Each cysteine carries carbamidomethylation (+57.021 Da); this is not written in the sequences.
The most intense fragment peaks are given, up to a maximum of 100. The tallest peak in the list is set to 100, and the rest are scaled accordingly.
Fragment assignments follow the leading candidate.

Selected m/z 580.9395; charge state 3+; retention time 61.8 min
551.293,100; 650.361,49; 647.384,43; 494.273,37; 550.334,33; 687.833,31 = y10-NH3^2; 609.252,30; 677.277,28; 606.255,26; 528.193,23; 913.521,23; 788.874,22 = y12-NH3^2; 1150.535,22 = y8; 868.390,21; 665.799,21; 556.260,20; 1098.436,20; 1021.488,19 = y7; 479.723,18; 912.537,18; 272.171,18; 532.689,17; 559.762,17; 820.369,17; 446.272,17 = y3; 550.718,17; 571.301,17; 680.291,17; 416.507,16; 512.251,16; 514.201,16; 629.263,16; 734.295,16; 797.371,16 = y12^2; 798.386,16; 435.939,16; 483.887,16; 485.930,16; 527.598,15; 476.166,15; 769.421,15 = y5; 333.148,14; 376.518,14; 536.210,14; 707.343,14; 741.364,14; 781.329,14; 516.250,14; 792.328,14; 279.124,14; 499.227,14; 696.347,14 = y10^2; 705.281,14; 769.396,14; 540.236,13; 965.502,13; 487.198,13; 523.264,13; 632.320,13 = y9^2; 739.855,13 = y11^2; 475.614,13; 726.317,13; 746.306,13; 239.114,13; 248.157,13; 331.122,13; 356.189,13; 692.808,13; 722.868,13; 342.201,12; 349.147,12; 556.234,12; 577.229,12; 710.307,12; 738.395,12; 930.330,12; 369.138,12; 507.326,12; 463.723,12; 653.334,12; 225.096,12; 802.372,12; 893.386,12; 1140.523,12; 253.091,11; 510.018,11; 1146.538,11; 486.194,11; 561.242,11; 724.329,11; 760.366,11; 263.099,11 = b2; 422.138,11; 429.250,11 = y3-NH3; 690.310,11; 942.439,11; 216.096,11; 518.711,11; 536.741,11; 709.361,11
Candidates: {"FDSQLEDHWHLWK": "90%"}
Elemental formula: C82H109N21O22 | Precursor mass error: -5.1 ppm | Share of listed intensity explained: 12% | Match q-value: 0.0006 | Measured neutral mass: 1739.797 Da | Order not shown by the fragments: D7-H8, W9-H10, L11-K13

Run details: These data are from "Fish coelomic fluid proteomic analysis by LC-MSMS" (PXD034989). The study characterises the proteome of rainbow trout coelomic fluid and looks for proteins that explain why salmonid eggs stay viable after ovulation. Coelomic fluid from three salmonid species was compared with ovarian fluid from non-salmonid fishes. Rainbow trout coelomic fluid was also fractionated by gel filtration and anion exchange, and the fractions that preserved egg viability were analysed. Digestion protease: trypsin. Instrument of acquisition: timsTOF Pro.